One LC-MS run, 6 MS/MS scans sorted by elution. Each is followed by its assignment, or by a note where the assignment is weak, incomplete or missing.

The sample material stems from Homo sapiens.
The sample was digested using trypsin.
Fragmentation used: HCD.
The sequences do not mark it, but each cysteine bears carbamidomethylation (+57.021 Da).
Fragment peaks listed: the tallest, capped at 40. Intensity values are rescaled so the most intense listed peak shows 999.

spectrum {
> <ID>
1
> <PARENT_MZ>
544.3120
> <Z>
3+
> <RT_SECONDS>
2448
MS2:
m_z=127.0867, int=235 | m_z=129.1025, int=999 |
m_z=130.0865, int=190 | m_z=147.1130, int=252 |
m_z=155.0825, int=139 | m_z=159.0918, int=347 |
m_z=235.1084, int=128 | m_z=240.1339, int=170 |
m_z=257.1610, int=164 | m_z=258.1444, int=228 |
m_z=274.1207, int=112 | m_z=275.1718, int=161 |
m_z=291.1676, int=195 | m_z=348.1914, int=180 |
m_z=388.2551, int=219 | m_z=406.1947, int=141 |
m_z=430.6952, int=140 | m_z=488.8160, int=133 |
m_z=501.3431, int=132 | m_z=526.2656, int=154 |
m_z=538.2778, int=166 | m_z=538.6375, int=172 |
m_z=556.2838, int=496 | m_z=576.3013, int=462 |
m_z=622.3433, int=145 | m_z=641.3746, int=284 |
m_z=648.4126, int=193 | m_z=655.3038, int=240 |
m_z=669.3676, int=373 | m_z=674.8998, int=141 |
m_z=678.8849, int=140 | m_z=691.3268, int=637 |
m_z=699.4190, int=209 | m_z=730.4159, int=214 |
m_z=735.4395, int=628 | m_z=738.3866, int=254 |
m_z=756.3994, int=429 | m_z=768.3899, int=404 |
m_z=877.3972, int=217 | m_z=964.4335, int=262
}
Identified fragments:
147.1130: y1 +K
275.1718: y2 +Q
388.2551: y3 +L
501.3431: y4 +I
648.4126: y5 +F
735.4395: y6 +S
488.8160: y8(2+) +LK
674.8998: y11(2+) +KDE
155.0825: b2 +GP
526.2656: b5 +QKD
655.3038: b6 +E
768.3899: b7 +L
622.3433: b11(2+)
678.8849: b12(2+) +L
129.1025: y1-H2O
130.0865: y1-NH3
257.1610: y2-H2O
258.1444: y2-NH3
730.4159: y12-NH3(2+)
127.0867: a2
538.6375: precursor-NH3(3+)
348.1914: internal-SFI
Ranking: {"GPQKDELKSFILQK": "99%"}
Molecular formula: C74H123N19O22
Calculated monoisotopic mass: 1629.9090 Da
Measured neutral mass: 1629.914 Da

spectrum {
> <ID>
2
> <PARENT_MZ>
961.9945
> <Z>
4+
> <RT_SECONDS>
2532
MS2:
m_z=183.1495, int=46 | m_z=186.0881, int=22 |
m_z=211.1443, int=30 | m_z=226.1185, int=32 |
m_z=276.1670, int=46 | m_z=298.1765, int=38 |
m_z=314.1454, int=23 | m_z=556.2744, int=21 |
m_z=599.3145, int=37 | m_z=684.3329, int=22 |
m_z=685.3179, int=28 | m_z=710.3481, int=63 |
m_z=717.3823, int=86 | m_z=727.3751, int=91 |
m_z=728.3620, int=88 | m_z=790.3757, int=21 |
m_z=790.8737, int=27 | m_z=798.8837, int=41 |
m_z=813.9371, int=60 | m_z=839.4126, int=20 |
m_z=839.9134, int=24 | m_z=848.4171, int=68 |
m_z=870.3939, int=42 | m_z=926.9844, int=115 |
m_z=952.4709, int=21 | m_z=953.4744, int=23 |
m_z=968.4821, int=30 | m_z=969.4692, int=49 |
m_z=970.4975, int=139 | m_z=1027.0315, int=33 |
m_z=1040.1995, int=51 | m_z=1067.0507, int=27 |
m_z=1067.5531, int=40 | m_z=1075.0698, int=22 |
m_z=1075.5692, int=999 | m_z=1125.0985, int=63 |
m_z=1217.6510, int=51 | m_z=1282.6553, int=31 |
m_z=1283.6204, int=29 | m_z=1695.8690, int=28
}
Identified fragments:
276.1670: y2 +TR
813.9371: y13(2+)
926.9844: y15(2+) +PE
970.4975: y16(2+) +S
1027.0315: y17(2+) +I
1075.5692: y18(2+) +P
717.3823: y18(3+)
1125.0985: y19(2+) +V
1217.6510: y21(2+) +GQ
1040.1995: y28(3+)
599.3145: b5
727.3751: b6 +Q
953.4744: b8 +PQ(deam)
1283.6204: b12
798.8837: b15(2+) +QGQ
848.4171: b16(2+) +V
1067.0507: y18-NH3(2+)
226.1185: b2-NH3
710.3481: b6-NH3
790.3757: b15-NH3(2+)
839.4126: b16-H2O(2+)
839.9134: b16-NH3(2+)
183.1495: internal-PI-CO
186.0881: internal-QG
211.1443: internal-PI
298.1765: internal-PIS
314.1454: internal-QGQ
728.3620: internal-PEMLKE
790.8737: b15-NH3(2+) isotope
1067.5531: y18-NH3(2+) isotope
Ranking: {"NKENLQPQ(deam)SSGVQGQVPISPEPLQRPEMLKEETR": "60%", "NKENLQ(deam)PQSSGVQGQVPISPEPLQRPEMLKEETR": "15%", "NKENLQPQSSGVQ(deam)GQVPISPEPLQRPEMLKEETR": "10%", "none of these": "15%"}
Positional isomers that this scan does not fully resolve.
Measured neutral mass: 3843.949 Da

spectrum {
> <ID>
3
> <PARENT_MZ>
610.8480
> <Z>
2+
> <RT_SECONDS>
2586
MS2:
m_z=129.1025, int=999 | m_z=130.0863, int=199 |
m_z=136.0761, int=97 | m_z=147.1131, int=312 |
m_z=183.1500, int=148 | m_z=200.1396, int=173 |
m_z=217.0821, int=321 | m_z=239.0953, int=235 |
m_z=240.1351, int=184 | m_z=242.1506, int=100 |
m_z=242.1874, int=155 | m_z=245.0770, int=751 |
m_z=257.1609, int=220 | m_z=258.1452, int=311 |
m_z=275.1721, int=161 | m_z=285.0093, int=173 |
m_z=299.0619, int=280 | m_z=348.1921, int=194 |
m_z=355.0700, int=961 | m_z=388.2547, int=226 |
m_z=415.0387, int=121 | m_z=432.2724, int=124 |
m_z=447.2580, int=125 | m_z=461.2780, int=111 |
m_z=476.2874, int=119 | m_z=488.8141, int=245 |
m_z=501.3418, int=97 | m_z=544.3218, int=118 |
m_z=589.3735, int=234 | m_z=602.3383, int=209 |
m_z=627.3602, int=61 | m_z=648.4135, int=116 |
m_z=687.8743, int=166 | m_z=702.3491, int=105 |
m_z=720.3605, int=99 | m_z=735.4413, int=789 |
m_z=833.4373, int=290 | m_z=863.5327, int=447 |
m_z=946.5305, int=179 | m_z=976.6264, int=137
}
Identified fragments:
147.1131: y1 +K
275.1721: y2 +Q
388.2547: y3 +L
501.3418: y4 +I
648.4135: y5 +F
735.4413: y6 +S
863.5327: y7 +K
432.2724: y7(2+)
976.6264: y8 +L
488.8141: y8(2+)
245.0770: b2 +DE
720.3605: b6
833.4373: b7 +I
946.5305: b8 +L
129.1025: y1-H2O
130.0863: y1-NH3
257.1609: y2-H2O
258.1452: y2-NH3
544.3218: y9-H2O(2+)
702.3491: b6-H2O
217.0821: a2
602.3383: precursor-NH3(2+)
242.1506: internal-LQ
242.1874: internal-LK
348.1921: internal-SFI
461.2780: internal-SFIL
476.2874: internal-LKSF
Ranking: {"DELKSFILQK": "99%"}
Molecular formula: C56H93N13O17
Calculated monoisotopic mass: 1219.6812 Da
Measured neutral mass: 1219.681 Da

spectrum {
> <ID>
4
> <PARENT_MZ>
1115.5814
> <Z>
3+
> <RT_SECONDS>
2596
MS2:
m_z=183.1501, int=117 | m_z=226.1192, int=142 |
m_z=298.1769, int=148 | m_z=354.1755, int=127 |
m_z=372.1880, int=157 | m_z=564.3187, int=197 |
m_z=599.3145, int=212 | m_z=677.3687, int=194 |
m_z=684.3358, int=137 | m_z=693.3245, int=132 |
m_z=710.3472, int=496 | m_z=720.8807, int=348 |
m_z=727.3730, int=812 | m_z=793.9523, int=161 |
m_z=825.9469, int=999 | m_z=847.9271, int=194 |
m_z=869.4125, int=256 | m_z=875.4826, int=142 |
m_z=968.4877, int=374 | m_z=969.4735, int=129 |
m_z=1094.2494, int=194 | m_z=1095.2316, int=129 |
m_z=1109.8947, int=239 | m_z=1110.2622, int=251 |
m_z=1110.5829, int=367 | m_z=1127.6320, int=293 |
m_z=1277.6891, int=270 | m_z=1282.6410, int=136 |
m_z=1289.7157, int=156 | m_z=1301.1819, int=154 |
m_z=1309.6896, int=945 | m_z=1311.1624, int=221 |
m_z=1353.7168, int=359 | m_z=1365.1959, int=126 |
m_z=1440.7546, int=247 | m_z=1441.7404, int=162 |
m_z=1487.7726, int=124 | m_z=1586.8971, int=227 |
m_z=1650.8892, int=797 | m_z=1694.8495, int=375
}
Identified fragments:
1127.6320: y9
564.3187: y9(2+)
1353.7168: y11 +PE
677.3687: y11(2+)
1440.7546: y12 +S
720.8807: y12(2+)
1650.8892: y14 +PI
825.9469: y14(2+)
875.4826: y15(2+) +V
1309.6896: y24(2+)
372.1880: b3 +NKE
599.3145: b5 +NL
727.3730: b6 +Q
1282.6410: b12
1694.8495: b16
847.9271: b16(2+)
1289.7157: y11-CH4SO
1586.8971: y14-CH4SO
793.9523: y14-CH4SO(2+)
1277.6891: y24-CH4SO(2+)
1301.1819: y24-NH3(2+)
1365.1959: y25-NH3(2+)
226.1192: b2-NH3
354.1755: b3-H2O
710.3472: b6-NH3
1094.2494: precursor-CH4SO(3+)
298.1769: internal-PIS
Ranking: {"NKENLQPQSSGVQGQVPISPEPLQRPEM(ox)LK": "90%"}
Molecular formula: C143H238N42O48S
Calculated monoisotopic mass: 3343.7194 Da
Measured neutral mass: 3343.722 Da

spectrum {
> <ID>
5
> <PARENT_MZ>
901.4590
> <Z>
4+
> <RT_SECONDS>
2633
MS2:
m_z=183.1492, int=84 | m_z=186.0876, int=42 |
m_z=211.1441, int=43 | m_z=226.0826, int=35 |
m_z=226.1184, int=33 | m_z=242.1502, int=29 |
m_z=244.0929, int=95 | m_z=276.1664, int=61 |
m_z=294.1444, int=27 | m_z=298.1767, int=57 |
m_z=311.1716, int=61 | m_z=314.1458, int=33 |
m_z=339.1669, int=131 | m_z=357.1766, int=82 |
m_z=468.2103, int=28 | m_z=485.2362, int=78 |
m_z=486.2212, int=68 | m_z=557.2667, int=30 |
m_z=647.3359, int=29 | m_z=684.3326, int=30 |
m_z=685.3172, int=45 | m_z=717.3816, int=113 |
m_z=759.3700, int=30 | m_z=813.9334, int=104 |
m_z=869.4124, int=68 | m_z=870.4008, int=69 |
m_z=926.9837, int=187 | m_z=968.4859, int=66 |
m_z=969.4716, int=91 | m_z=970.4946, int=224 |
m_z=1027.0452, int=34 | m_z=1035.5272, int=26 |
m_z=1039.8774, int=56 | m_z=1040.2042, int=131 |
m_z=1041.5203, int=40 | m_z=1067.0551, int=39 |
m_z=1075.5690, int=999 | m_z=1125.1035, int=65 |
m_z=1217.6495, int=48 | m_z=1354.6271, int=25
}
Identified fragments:
276.1664: y2 +TR
1035.5272: y8
813.9334: y13(2+)
926.9837: y15(2+) +PE
970.4946: y16(2+) +S
647.3359: y16(3+)
1027.0452: y17(2+) +I
1075.5690: y18(2+) +P
717.3816: y18(3+)
1125.1035: y19(2+) +V
1217.6495: y21(2+) +GQ
1039.8774: y28(3+)
244.0929: b2 +EN
357.1766: b3 +L
486.2212: b4 +Q(deam)
1354.6271: b13
1067.0551: y18-NH3(2+)
226.0826: b2-H2O
339.1669: b3-H2O
468.2103: b4-H2O
183.1492: internal-PI-CO
186.0876: internal-QG
211.1441: internal-PI
226.1184: internal-PQ
242.1502: internal-LQ
298.1767: internal-PIS
314.1458: internal-QGQ
1040.2042: y28(3+) isotope
Ranking: {"ENLQ(deam)PQSSGVQGQVPISPEPLQRPEMLKEETR": "50%", "ENLQPQSSGVQ(deam)GQVPISPEPLQRPEMLKEETR": "20%", "ENLQPQ(deam)SSGVQGQVPISPEPLQRPEMLKEETR": "15%", "none of these": "15%"}
Positional isomers that this scan does not fully resolve.
Measured neutral mass: 3601.807 Da

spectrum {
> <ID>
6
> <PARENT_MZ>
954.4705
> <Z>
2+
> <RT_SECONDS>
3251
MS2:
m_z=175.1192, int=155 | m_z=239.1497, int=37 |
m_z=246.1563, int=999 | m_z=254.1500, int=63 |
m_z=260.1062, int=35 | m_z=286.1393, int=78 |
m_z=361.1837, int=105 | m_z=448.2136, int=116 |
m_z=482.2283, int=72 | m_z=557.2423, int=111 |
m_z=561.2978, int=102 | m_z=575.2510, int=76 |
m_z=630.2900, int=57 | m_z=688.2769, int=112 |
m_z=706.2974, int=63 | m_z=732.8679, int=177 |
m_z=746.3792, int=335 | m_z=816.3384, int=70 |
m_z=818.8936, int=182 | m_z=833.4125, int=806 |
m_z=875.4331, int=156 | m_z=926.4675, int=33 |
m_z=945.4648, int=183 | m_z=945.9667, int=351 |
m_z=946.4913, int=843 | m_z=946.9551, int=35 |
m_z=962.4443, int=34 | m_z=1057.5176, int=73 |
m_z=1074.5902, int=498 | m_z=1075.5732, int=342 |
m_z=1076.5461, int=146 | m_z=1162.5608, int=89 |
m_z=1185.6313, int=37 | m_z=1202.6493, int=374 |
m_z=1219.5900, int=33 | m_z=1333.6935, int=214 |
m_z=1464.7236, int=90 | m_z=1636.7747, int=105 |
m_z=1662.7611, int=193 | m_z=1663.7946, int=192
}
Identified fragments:
175.1192: y1 +R
246.1563: y2 +A
361.1837: y3 +D
448.2136: y4 +S
561.2978: y5 +L
746.3792: y7 +GQ
833.4125: y8 +S
946.4913: y9 +L
1074.5902: y10 +K
1202.6493: y11 +Q
1333.6935: y12 +M
1464.7236: y13 +M
732.8679: y13(2+)
1636.7747: y15 +GD
818.8936: y15(2+)
875.4331: y16(2+) +I
575.2510: b6
706.2974: b7 +M
962.4443: b9 +QK
1162.5608: b11 +LS
1219.5900: b12 +G
1185.6313: y11-NH3
254.1500: b3-H2O
557.2423: b6-H2O
688.2769: b7-H2O
816.3384: b8-H2O
1057.5176: b10-H2O
945.4648: precursor-H2O(2+)
945.9667: precursor-NH3(2+)
260.1062: internal-MQ
286.1393: internal-IGD
Ranking: {"GTIGDMMQKLSGQLSDAR": "99%"}
Molecular formula: C77H134N24O28S2
Calculated monoisotopic mass: 1906.9241 Da
Measured neutral mass: 1906.926 Da